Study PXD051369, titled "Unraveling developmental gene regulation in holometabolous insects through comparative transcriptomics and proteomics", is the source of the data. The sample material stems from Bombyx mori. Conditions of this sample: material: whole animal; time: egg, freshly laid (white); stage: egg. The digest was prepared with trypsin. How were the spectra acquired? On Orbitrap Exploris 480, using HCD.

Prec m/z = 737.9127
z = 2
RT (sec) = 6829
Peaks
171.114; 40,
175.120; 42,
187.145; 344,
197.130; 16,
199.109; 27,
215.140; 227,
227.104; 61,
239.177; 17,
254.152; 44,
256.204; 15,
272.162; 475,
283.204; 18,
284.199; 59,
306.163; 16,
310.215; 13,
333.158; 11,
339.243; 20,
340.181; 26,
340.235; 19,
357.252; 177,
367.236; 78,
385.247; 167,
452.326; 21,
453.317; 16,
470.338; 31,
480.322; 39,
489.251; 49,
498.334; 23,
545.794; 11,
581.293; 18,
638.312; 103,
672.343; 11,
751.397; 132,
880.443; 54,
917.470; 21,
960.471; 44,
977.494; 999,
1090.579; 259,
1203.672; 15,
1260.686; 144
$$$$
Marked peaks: y1 = 175.120, y2 = 306.163, y4 = 581.293, y5 = 638.312, y6 = 751.397, y7 = 880.443, y8 = 977.494, y8²⁺ = 489.251, y9 = 1090.579, y9²⁺ = 545.794, y10 = 1203.672, y11 = 1260.686, b2 = 215.140, b3 = 272.162, b4 = 385.247, b5 = 498.334, y8-NH3 = 960.471, b2-H2O = 197.130, b3-H2O = 254.152, b4-H2O = 367.236, b5-H2O = 480.322, a2 = 187.145, a4 = 357.252, a5 = 470.338, internal LG = 171.114, internal PE-CO = 199.109, internal PE = 227.104, internal LGI = 284.199, internal GFQ = 333.158, internal PEIGFQ = 672.343
First choice: TLGILPEIGFQMR (confidence 99%)
Chemical formula: C67H111N17O18S
Share of listed intensity explained: 95%